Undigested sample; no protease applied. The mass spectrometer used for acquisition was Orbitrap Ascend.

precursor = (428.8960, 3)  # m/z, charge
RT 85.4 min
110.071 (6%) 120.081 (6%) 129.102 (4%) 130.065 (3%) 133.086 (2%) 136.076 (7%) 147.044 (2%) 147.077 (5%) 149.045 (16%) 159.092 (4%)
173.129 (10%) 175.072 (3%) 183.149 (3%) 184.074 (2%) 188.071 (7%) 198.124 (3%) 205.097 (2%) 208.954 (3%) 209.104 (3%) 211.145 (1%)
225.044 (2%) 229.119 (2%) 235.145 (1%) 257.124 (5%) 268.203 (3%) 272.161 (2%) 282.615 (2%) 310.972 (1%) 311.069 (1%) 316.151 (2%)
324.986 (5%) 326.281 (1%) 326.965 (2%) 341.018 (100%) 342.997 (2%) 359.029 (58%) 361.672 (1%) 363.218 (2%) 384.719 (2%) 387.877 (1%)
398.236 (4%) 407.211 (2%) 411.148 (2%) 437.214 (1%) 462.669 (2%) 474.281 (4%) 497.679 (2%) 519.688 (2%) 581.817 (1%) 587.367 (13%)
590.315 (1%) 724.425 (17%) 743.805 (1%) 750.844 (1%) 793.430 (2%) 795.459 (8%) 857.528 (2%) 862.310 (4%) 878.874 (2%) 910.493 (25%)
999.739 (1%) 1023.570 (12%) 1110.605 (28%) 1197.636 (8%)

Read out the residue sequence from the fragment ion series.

Precursor m/z = 428.8960, charge = 3+, neutral mass = 1283.666 Da.

y series | from C-terminus | start H2O + H+ (19.018):
y1 205.097: +186.079 = W
y3 474.281: +269.184 = a gap, perhaps L/I + R
y4 587.367: +113.086 = L/I
y5 724.425: +137.058 = H
y6 795.459: +71.034 = A
y7 910.493: +115.034 = D
y8 1023.570: +113.077 = L/I
y9 1110.605: +87.035 = S
y10 1197.636: +87.031 = S
From the last y ion to the intact peptide (MH+): 87.04 = S

Combined: SSSLDAHL[269.184]W. These steps give only the mass of each gap. I and L are not distinguished.

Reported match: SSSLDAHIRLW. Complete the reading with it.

The gap of 269.184 is RL, calculated 269.185.
The peptide's calculated mass is 1283.662 Da.

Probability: 99%
Ions assigned:
y(1) 205.10
y(3) 474.28
y(4) 587.37
y(5) 724.43
y(6) 795.46
y(6)^2+ 398.24
y(7) 910.49
y(8) 1023.57
y(9) 1110.61
y(10) 1197.64
b(2) 175.07
y(10)-H2O^2+ 590.32
a(2) 147.08
int SLD 316.15
int LDAH 437.21
imm H 110.07
imm W 159.09